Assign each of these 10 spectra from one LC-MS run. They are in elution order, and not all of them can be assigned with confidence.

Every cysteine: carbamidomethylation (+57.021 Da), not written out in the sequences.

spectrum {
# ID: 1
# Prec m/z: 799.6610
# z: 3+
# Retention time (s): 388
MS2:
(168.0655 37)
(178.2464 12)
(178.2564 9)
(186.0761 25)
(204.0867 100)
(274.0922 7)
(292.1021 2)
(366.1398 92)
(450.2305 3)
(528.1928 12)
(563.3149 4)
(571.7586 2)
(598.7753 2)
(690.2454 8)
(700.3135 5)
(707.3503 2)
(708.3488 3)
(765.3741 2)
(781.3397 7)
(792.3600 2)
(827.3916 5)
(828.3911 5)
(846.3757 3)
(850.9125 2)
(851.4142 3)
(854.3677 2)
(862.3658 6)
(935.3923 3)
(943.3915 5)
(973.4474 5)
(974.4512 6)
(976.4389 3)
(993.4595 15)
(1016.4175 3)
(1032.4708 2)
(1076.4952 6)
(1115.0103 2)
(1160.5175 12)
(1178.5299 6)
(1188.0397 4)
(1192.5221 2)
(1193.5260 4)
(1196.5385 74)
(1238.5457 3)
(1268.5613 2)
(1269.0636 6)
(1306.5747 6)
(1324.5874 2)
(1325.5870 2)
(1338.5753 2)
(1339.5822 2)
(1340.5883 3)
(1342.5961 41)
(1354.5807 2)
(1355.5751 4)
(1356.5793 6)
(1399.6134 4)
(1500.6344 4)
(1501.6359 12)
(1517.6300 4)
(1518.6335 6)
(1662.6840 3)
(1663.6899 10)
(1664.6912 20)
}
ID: NNSDISSTR with an N-glycan of about 1404 Da, composition not settled
Confidence: strong, 90%
Precursor neutral mass: 2395.961 Da
Peak assignments: 168.0655 HexNAc-2H2O oxonium | 186.0761 HexNAc-H2O oxonium | 204.0867 HexNAc oxonium | 366.1398 HexHexNAc oxonium | 450.2305 y4 | 528.1928 Hex2HexNAc oxonium | 563.3149 y5 | 598.7753 Y1^2 | 700.3135 Y2^2 | 765.3741 y7 | 781.3397 Y3^2 | 862.3658 Y4^2 | 943.3915 Y5^2 | 993.4595 Y0 | 1196.5385 Y1 | 1342.5961 Y1+Fuc | 1399.6134 Y2

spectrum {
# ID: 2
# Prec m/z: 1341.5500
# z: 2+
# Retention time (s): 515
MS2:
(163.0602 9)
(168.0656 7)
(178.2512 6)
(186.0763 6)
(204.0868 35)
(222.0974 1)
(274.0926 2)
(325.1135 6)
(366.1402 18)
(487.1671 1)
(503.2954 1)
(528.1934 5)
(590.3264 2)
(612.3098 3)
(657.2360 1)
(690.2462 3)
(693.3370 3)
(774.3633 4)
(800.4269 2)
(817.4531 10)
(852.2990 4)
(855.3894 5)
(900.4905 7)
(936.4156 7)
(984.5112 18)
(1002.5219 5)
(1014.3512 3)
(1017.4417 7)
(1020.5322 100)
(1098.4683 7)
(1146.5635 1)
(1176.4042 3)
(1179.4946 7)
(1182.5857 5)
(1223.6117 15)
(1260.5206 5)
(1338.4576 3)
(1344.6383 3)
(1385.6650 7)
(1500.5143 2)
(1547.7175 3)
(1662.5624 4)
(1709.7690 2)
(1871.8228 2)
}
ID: no reliable match
Precursor neutral mass: 2681.085 Da

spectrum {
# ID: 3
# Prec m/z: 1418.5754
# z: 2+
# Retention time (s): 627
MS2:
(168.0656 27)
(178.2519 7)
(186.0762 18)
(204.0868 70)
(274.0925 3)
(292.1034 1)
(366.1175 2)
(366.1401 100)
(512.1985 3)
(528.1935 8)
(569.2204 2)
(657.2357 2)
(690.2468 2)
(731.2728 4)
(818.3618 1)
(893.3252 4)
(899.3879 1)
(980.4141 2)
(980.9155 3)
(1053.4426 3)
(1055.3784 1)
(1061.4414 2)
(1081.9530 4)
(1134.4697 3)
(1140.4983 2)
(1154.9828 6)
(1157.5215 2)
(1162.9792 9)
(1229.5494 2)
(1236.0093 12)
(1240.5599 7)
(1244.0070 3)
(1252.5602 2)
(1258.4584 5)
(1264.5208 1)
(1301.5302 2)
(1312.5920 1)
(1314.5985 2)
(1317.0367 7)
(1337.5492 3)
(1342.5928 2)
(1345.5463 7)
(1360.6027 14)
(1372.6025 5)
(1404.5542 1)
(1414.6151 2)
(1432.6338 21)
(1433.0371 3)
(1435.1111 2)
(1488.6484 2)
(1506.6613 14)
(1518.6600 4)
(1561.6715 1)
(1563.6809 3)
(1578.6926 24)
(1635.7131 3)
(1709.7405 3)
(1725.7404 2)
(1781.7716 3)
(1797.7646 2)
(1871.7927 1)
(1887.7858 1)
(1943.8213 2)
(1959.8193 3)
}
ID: no peptide assigned
Precursor neutral mass: 2835.136 Da

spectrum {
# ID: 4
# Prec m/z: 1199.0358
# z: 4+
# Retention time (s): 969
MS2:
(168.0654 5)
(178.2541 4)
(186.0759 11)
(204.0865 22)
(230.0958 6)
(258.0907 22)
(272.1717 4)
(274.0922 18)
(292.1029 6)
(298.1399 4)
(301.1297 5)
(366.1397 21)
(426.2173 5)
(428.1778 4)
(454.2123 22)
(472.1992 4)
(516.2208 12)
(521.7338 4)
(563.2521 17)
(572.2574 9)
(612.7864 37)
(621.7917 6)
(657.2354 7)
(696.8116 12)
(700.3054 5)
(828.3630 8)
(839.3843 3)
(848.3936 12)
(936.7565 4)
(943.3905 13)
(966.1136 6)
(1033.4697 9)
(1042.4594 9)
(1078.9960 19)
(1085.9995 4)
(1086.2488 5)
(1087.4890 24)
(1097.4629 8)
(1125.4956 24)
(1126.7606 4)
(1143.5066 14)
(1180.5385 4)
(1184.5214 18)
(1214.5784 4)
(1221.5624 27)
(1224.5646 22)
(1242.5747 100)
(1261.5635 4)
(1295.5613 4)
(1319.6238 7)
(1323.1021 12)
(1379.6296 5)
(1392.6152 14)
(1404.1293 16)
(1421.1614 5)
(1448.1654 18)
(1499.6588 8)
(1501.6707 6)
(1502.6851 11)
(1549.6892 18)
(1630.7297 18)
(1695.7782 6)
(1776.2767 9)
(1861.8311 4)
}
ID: HYTNPSQDVTVPCPVPSTPPTPSPSTPPTPSPSCCHPR plus O-linked sugar of composition HexNAc1Hex1NeuAc1 (+656.228 Da), site not determined
Confidence: strong, 90%
Precursor neutral mass: 4792.114 Da
Peak assignments: 168.0654 HexNAc-2H2O oxonium | 186.0759 HexNAc-H2O oxonium | 204.0865 HexNAc oxonium | 230.0958 int. PC-28 | 258.0907 int. PC | 272.1717 y2 | 274.0922 NeuAc-H2O oxonium | 292.1029 NeuAc oxonium | 301.1297 b2 | 366.1397 HexHexNAc oxonium | 428.1778 int. PSQD | 454.2123 int. VPCP | 472.1992 b8^2 | 516.2208 b4 | 521.7338 b9^2 | 563.2521 b10-18^2 | 572.2574 b10^2 | 612.7864 b11-18^2 | 621.7917 b11^2 | 657.2354 HexHexNAcNeuAc oxonium | 696.8116 y12^2 | 700.3054 b6 | 828.3630 b7 | 839.3843 y15^2 | 848.3936 b15^2 | 943.3905 b8 | 1042.4594 b9 | 1078.9960 y20^2 | 1097.4629 y9 | 1125.4956 b10-18 | 1143.5066 b10 | 1214.5784 a11 | 1221.5624 y23^2 | 1224.5646 b11-18 | 1242.5747 b11 | 1295.5613 y11 | 1319.6238 y25^2 | 1379.6296 Y0^3 | 1392.6152 y12 | 1448.1654 y27^2 | 1499.6588 b13 | 1695.7782 b15 | 1861.8311 y17

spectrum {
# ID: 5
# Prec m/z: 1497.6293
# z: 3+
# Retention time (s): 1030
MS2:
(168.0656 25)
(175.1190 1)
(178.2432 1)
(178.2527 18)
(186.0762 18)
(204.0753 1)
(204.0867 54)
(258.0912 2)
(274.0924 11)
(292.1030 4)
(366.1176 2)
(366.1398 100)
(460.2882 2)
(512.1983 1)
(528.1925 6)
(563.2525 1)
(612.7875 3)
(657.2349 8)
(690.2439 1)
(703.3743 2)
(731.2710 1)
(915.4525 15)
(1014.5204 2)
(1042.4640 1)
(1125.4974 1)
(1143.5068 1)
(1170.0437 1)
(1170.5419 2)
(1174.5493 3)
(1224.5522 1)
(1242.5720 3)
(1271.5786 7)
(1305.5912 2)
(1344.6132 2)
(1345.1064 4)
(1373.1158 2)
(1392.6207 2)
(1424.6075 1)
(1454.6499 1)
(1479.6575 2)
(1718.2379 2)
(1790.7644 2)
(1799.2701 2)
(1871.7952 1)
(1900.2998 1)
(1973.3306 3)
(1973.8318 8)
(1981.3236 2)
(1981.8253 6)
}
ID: GLTFQQNASSMCVPDQDTAIR, glycosylated (about 2150 Da of glycan, composition uncertain), taking the precursor as the M+2 isotope peak
Confidence: strong, 90%
Precursor neutral mass: 4489.866 Da
Peak assignments: 168.0656 HexNAc-2H2O oxonium | 175.1190 y1 | 186.0762 HexNAc-H2O oxonium | 204.0867 HexNAc oxonium | 366.1398 HexHexNAc oxonium | 460.2882 y4 | 528.1925 Hex2HexNAc oxonium | 703.3743 y6 | 915.4525 y8 | 1014.5204 y9 | 1170.0437 Y0^2 | 1170.5419 Y0^2+i | 1174.5493 y10 | 1271.5786 Y1^2 | 1305.5912 y11 | 1373.1158 Y2^2 | 1392.6207 y12 | 1479.6575 y13

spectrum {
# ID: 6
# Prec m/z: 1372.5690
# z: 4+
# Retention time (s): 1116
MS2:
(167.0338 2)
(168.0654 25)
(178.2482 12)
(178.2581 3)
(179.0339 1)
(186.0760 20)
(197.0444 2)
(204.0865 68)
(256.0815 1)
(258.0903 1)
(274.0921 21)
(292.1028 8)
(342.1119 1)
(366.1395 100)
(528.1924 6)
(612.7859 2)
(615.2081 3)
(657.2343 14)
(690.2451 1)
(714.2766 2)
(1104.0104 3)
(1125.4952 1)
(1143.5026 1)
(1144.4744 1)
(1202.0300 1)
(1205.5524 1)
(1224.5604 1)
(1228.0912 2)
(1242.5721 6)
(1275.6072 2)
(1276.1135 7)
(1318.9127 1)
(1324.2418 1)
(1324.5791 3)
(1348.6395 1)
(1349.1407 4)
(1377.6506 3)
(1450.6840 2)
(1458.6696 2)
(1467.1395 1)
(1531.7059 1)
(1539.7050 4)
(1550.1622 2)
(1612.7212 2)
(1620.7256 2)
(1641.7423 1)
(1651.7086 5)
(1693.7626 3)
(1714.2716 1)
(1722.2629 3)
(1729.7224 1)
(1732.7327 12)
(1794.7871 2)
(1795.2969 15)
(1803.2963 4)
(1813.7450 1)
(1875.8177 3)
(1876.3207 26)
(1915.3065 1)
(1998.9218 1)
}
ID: unidentified
Precursor neutral mass: 5486.247 Da

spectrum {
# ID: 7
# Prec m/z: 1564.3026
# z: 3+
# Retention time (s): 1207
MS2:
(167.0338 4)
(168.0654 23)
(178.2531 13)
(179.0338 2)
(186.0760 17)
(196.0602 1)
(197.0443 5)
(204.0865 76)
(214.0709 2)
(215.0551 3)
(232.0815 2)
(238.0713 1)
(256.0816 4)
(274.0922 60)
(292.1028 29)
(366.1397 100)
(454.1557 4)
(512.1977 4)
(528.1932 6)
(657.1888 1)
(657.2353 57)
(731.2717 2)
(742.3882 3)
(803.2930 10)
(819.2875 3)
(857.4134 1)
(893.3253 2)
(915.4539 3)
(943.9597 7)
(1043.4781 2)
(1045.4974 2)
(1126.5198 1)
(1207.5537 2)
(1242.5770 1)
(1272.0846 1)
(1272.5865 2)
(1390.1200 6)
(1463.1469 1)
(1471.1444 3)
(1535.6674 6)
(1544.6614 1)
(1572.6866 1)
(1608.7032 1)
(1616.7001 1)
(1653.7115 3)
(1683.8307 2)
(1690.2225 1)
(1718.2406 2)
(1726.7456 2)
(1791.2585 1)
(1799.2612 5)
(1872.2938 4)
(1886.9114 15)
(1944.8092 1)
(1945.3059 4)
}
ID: LAN[Glycan:HexNAc5Hex6Fuc1NeuAc3]LTQGEDQYYLR
Confidence: strong, 90%
Mass error: +0.3 ppm
Taxon: Homo sapiens
Precursor neutral mass: 4689.886 Da
Residues whose order the peaks leave open: L1-L4, T5-Q6, G7-E8, Q10-R14
Peak assignments: 168.0654 HexNAc-2H2O oxonium | 186.0760 HexNAc-H2O oxonium | 204.0865 HexNAc oxonium | 274.0922 NeuAc-H2O oxonium | 292.1028 NeuAc oxonium | 366.1397 HexHexNAc oxonium | 512.1977 HexHexNAcFuc oxonium | 528.1932 Hex2HexNAc oxonium | 657.2353 HexHexNAcNeuAc oxonium | 742.3882 y5 | 857.4134 y6 | 943.9597 Y1^2 | 1043.4781 y8 | 1045.4974 Y2^2 | 1126.5198 Y3^2 | 1207.5537 Y4^2 | 1272.5865 y10 | 1683.8307 Y0 | 1886.9114 Y1

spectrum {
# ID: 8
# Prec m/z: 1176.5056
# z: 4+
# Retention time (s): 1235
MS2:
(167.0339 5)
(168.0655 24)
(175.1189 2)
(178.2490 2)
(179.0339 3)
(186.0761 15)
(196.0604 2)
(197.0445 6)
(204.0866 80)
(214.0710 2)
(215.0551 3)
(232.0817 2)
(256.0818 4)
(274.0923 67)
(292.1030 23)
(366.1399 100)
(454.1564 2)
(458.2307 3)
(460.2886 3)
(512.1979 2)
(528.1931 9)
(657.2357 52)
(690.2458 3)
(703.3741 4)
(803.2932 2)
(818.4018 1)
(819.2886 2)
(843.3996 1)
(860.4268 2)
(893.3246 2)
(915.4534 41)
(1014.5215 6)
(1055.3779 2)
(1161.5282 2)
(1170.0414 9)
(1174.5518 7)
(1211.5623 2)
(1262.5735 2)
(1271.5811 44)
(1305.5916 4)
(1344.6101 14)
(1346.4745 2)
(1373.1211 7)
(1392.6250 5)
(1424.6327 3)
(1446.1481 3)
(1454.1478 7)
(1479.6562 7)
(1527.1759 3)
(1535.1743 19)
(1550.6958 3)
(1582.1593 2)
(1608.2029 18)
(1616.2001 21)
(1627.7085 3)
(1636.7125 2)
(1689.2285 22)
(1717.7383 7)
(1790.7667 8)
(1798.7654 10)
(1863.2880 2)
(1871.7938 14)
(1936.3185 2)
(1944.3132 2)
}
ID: GLTFQQNASSMCVPDQDTAIR, glycosylated (about 2362 Da of glycan, composition uncertain), taking the precursor as the M+2 isotope peak
Confidence: strong, 90%
Precursor neutral mass: 4701.993 Da
Peak assignments: 168.0655 HexNAc-2H2O oxonium | 175.1189 y1 | 186.0761 HexNAc-H2O oxonium | 204.0866 HexNAc oxonium | 366.1399 HexHexNAc oxonium | 458.2307 y8^2 | 460.2886 y4 | 512.1979 HexHexNAcFuc oxonium | 528.1931 Hex2HexNAc oxonium | 703.3741 y6 | 818.4018 y7 | 843.3996 b8-17 | 860.4268 b8 | 915.4534 y8 | 1014.5215 y9 | 1170.0414 Y0^2 | 1174.5518 y10 | 1271.5811 Y1^2 | 1305.5916 y11 | 1344.6101 Y1+Fuc^2 | 1373.1211 Y2^2 | 1392.6250 y12 | 1424.6327 b13 | 1446.1481 Y2+Fuc^2 | 1454.1478 Y3^2 | 1479.6562 y13 | 1535.1743 Y4^2 | 1550.6958 y14 | 1616.2001 Y5^2 | 1636.7125 b15

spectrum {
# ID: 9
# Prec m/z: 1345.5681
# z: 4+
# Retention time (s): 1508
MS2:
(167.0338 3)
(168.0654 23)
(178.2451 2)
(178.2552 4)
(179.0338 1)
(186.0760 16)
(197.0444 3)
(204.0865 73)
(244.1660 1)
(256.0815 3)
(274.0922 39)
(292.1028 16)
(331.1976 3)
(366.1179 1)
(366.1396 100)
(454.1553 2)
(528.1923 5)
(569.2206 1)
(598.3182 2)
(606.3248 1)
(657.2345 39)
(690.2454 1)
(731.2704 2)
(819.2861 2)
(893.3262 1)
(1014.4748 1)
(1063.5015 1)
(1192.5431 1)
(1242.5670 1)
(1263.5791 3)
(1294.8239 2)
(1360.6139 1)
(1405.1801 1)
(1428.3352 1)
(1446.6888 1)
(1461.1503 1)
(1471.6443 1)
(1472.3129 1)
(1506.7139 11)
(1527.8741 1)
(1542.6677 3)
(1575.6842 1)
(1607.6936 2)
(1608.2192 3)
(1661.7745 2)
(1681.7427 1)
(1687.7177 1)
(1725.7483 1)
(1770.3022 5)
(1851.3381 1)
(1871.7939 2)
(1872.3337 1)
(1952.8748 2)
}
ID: LPTQN[Glycan:HexNAc5Hex6NeuAc2]ITFQTESSVAEQEAEFQSPK
Confidence: strong, 90%
Mass error: -1.3 ppm
Taxon: Homo sapiens
Precursor neutral mass: 5378.243 Da
Residues whose order the peaks leave open: L1-V14, Q17-E20, F21-Q22, P24-K25
Peak assignments: 168.0654 HexNAc-2H2O oxonium | 186.0760 HexNAc-H2O oxonium | 204.0865 HexNAc oxonium | 244.1660 y2 | 274.0922 NeuAc-H2O oxonium | 292.1028 NeuAc oxonium | 331.1976 y3 | 366.1396 HexHexNAc oxonium | 528.1923 Hex2HexNAc oxonium | 606.3248 y5 | 657.2345 HexHexNAcNeuAc oxonium | 1063.5015 y9 | 1192.5431 y10 | 1263.5791 y11 | 1405.1801 Y0^2 | 1506.7139 Y1^2 | 1770.3022 Y4^2 | 1851.3381 Y5^2

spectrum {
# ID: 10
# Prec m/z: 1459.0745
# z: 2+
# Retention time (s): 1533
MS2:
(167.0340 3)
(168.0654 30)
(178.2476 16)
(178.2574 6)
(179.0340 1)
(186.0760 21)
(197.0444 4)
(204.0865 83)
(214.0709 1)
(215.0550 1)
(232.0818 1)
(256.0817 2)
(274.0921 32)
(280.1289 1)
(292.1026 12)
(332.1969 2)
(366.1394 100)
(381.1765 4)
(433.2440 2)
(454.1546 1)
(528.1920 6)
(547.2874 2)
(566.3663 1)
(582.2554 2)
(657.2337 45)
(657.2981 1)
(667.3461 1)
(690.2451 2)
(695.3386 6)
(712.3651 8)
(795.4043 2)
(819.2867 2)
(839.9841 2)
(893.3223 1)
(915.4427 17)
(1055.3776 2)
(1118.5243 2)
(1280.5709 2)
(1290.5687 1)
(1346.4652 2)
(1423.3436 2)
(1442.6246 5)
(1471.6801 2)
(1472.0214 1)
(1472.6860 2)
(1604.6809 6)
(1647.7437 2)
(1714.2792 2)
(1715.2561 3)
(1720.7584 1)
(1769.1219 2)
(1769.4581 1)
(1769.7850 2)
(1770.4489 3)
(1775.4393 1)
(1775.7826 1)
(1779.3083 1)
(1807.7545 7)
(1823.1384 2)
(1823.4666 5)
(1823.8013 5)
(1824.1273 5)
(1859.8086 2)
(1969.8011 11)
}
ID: unknown
Precursor neutral mass: 2916.134 Da

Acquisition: In terms of species, the sample is from Homo sapiens. Sample conditions: material: blood plasma IgG; clinical group: healthy control. Cleaved with trypsin. Spectra were recorded on Orbitrap Fusion Lumos using HCD fragmentation.